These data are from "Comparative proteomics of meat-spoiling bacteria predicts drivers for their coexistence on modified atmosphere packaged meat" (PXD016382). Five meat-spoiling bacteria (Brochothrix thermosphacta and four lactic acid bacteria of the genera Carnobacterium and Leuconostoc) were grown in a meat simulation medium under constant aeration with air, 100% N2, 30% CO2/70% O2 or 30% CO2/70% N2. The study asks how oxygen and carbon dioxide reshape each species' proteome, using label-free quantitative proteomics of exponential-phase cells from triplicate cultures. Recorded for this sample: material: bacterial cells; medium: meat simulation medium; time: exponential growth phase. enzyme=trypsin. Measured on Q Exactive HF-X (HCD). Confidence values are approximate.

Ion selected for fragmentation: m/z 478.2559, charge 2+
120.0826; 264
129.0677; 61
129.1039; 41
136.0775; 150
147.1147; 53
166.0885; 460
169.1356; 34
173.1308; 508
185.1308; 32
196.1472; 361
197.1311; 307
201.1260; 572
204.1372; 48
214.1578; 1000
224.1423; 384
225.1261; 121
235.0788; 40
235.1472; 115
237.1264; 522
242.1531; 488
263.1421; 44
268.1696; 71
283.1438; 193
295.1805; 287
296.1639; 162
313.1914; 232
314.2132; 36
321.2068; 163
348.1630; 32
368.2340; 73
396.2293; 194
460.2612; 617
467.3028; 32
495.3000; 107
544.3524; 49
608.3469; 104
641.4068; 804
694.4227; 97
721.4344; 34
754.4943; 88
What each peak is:
147.1147 → y1
204.1372 → y2
608.3469 → y6
721.4344 → y7
235.0788 → b2
348.1630 → b3
129.1039 → y1-H2O
296.1639 → y6-NH3^2+
120.0826 → immonium F
Suggested sequence: M(ox)SIFGSIGK
Conf.: good
PTMs: oxidation on M1; Chemical formula: C42H70N10O13S; Calculated mass: 954.4845 Da; Backbone bonds with an ion: 4 of 8; Neutral mass: 954.497 Da
Likely also present: SLIPGQIVK/2 at m/z 477.81, with b2 201.1260, b3 314.2132, y5 544.3524, y6 641.4068, y7 754.4943